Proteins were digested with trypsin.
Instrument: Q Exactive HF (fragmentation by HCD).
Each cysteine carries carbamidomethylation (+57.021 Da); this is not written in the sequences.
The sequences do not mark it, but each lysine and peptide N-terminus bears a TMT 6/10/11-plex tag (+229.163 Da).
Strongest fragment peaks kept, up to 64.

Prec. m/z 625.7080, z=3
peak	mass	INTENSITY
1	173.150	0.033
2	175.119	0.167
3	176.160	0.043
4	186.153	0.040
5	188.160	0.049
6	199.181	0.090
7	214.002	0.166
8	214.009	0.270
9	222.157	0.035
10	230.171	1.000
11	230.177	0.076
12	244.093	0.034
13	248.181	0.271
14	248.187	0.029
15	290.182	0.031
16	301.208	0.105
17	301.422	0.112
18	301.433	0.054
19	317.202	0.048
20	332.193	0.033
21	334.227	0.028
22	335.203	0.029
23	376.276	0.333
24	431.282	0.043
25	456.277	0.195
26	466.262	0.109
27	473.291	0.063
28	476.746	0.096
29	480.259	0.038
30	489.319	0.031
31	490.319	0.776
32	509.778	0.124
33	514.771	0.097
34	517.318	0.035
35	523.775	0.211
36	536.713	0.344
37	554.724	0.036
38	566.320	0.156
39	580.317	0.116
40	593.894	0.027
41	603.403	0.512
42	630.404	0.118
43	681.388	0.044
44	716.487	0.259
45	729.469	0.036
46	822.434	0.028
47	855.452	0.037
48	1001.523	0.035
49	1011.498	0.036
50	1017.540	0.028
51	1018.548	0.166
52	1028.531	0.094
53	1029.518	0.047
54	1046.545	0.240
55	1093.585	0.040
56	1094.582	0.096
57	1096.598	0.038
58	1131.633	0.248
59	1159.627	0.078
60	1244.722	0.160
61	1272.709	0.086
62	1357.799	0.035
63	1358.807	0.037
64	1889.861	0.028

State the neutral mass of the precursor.
1874.102 Da, the result of (m/z minus 1.00728) times 3.

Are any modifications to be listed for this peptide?
No reportable modification.

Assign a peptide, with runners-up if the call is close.
  SRPQSSSSILINK 99%

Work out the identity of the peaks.
230.17 cleaved tag
317.20 b1
376.28 y1
456.28 b2-NH3
473.29 y2-NH3
480.26 b7++
490.32 y2
514.77 b8-H2O++
523.78 b8++
580.32 b9++
603.40 y3
681.39 b4-NH3
716.49 y4
855.45 b6-NH3
1018.55 a8
1028.53 b8-H2O
1029.52 b8-NH3
1046.55 b8
1131.63 a9
1159.63 b9
1244.72 a10
1272.71 b10

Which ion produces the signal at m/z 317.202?
The peak at m/z 317.202 is assigned to b1, which represents the first residue (S), charge 1+.

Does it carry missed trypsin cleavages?
No site was missed.

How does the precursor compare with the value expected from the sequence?
Since the calculated m/z is 625.7070, the error works out to +1.6 ppm.